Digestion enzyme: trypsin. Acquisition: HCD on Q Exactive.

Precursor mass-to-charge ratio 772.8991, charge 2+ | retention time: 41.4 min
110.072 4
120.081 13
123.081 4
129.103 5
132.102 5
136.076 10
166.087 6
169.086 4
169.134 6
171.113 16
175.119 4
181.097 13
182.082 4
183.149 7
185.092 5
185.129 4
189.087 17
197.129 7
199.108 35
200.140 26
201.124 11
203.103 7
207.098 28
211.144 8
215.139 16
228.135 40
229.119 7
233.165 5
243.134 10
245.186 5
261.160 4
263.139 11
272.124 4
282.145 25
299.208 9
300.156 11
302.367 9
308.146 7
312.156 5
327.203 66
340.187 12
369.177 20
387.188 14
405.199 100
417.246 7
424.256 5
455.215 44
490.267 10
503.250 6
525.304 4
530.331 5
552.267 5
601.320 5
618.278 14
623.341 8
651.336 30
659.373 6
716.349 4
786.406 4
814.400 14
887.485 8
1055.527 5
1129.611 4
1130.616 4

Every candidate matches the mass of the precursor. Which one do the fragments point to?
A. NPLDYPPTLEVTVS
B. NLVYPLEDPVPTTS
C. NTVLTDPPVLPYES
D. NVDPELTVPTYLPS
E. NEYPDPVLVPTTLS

NLVYPLEDPVPTTS, choice B. Matched b and y ions stand at 0 for A, 9 for B, 0 for C, 1 for D and 0 for E.

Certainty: near certain
What each peak is: 405.199: y4; 327.203: b3; 455.215: internal-PLED; 228.135: b2; 199.108: internal-PT; 651.336: internal-PLEDPV; 207.098: y2; 200.140: a2; 282.145: internal-PTT-H2O; 189.087: y2-H2O; 215.139: internal-LE-CO; 171.113: internal-PT-CO; 387.188: y4-H2O; 181.097: internal-PT-H2O; 340.187: internal-PLE; 300.156: internal-PTT; 263.139: internal-VY; 136.076: immonium Y; 243.134: internal-LE; 490.267: b4; 299.208: a3; 211.144: internal-PL; 203.103: internal-TT; 197.129: internal-PV; 183.149: internal-PL-CO; 308.146: y3; 169.134: internal-PV-CO; 503.250: internal-YPLE; 1055.527: y10; 601.320: y6; 312.156: internal-DPV; 552.267: internal-PLEDP; 185.092: internal-TT-H2O; 716.349: y7